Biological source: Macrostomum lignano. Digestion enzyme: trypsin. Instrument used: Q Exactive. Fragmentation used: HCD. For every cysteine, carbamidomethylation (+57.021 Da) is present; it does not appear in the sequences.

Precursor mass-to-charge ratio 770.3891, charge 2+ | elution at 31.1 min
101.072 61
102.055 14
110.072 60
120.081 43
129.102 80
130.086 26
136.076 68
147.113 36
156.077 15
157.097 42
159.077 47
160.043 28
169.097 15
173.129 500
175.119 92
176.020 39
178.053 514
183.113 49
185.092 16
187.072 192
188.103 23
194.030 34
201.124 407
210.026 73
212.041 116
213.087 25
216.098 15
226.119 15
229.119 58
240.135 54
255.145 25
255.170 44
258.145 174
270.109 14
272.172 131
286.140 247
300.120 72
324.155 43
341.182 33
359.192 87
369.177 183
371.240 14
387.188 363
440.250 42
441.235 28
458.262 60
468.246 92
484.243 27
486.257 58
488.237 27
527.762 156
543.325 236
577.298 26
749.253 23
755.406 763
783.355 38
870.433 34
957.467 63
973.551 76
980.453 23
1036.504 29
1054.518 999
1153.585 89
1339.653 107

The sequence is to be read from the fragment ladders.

At charge 2+, a precursor m/z of 770.3891 gives a neutral mass of 1538.764 Da.

For the y series, read from the C-terminus and start from water plus a proton (19.018):
y1 175.119: +156.101 = R
y2 272.172: +97.053 = P
y3 371.240: +99.068 = V
y5 543.325: +172.085 = perhaps A + T (order unknown)
y7 755.406: +212.081 = perhaps D + P (order unknown)
y8 870.433: +115.027 = D
y9 957.467: +87.034 = S
y10 1054.518: +97.051 = P
y11 1153.585: +99.067 = V
y? 1339.653: +186.068 = perhaps W, or A + D, or E + G (order unknown)
Last y ion to whole peptide (MH+): 200.12 = perhaps L/I + S, or T + V (order unknown)

From a start of one proton (1.007), the b ions read from the N-terminal end:
b2 201.124: +200.117 = perhaps L/I + S, or T + V (order unknown)
b3 258.145: +57.021 = G
b4 387.188: +129.043 = E
b5 486.257: +99.069 = V

Combined: [gap 200.117]GEVPSD[gap 212.081][gap 172.085]VPR. These steps give only the mass of each gap.

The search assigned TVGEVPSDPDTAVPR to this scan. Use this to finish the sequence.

Gap 200.117 -> TV (200.116)
Gap 212.081 -> PD (212.080)
Gap 172.085 -> TA (172.085)
Peptide mass: 1538.758 Da (calculated).

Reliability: 0.99
Peaks accounted for:
| m/z | ion |
|---|---|
| 175.119 | y1+ |
| 272.172 | y2+ |
| 371.240 | y3+ |
| 543.325 | y5+ |
| 755.406 | y7+ |
| 870.433 | y8+ |
| 957.467 | y9+ |
| 1054.518 | y10+ |
| 527.762 | y10++ |
| 1153.585 | y11+ |
| 577.298 | y11++ |
| 1339.653 | y13+ |
| 201.124 | b2+ |
| 258.145 | b3+ |
| 387.188 | b4+ |
| 486.257 | b5+ |
| 255.145 | y2-NH3+ |
| 1036.504 | y10-H2O+ |
| 183.113 | b2-H2O+ |
| 240.135 | b3-H2O+ |
| 369.177 | b4-H2O+ |
| 468.246 | b5-H2O+ |
| 173.129 | a2+ |
| 359.192 | a4+ |
| 458.262 | a5+ |
| 129.102 | VG-CO internal |
| 157.097 | VG internal |
| 159.077 | GE-CO internal |
| 185.092 | PS internal |
| 187.072 | GE internal |
| 213.087 | DP internal |
| 229.119 | EV internal |
| 286.140 | VGE internal |
| 300.120 | PSD internal |
| 484.243 | PDTAV internal |
| 102.055 | imm(E) |